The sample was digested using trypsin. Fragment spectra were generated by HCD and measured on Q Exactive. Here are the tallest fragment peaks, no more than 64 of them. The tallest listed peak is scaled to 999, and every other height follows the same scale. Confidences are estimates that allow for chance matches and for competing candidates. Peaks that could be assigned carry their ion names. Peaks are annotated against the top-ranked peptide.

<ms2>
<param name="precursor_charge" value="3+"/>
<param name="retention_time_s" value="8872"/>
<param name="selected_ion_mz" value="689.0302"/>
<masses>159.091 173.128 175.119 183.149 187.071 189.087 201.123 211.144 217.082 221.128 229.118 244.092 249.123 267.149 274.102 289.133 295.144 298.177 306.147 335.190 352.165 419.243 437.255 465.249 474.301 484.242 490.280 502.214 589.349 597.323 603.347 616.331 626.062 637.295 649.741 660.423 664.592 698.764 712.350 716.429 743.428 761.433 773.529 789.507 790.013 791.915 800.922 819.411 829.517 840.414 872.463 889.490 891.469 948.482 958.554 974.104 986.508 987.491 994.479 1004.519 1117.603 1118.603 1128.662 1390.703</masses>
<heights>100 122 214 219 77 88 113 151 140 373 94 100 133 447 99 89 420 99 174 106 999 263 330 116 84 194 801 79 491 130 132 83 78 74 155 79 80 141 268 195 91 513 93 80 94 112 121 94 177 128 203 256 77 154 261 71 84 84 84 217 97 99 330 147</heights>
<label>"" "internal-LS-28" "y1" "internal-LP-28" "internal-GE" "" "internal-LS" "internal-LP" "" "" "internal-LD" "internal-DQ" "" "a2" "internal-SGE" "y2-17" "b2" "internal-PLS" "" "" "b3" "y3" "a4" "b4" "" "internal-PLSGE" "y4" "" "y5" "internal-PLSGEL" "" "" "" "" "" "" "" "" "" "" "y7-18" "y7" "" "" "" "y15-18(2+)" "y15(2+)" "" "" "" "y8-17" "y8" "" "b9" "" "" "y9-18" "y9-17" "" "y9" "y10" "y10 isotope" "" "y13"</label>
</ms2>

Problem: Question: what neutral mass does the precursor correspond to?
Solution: Evaluating 3 × (m/z − 1.00728) gives 2064.069 Da.

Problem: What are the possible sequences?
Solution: FFGLPLSGELDQATVALMR (99%)